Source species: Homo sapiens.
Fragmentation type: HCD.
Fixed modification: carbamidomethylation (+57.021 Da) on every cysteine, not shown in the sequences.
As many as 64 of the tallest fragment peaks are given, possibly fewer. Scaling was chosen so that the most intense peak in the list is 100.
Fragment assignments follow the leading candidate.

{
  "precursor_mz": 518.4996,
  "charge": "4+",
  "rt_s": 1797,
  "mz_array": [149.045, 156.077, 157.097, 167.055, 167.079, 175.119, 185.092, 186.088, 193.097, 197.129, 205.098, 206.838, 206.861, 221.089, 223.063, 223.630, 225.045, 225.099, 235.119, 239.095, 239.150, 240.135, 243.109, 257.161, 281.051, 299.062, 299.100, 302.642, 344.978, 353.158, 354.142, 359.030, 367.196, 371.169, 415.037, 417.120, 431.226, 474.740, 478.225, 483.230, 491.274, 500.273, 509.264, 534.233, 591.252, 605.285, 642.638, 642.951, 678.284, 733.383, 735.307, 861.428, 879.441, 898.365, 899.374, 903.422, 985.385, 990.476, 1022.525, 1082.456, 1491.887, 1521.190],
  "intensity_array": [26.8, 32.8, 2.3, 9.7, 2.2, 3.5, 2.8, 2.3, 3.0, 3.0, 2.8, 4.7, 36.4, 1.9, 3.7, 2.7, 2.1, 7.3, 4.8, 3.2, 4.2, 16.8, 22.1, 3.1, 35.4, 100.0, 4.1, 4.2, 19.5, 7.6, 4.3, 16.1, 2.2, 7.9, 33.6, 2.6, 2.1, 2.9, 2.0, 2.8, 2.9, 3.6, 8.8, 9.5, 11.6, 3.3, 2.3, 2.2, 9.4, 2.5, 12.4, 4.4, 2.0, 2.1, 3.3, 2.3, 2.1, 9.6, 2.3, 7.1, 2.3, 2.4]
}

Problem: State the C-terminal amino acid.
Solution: Residue: histidine (H).

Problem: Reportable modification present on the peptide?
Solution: No modification to report.

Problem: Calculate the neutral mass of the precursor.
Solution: (m/z − 1.00728) × 4 = 2069.969 Da.

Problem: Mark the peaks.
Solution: 156.08: y_1 | 186.09: y_3^2 | 225.10: y_2-H2O | 239.15: b_2-H2O | 240.14: b_2-NH3 | 243.11: y_2 | 257.16: b_2 | 353.16: y_3-H2O | 354.14: y_3-NH3 | 367.20: b_7^2 | 371.17: y_3 | 431.23: b_8^2 | 491.27: b_4 | 534.23: y_4 | 591.25: y_5 | 678.28: y_6 | 733.38: b_7 | 735.31: y_7 | 861.43: b_8 | 898.37: y_8 | 1082.46: y_10

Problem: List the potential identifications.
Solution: KQPHGGQQKPSYGSGYQSH, 99%

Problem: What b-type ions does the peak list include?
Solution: b2, b4, b7 and b8.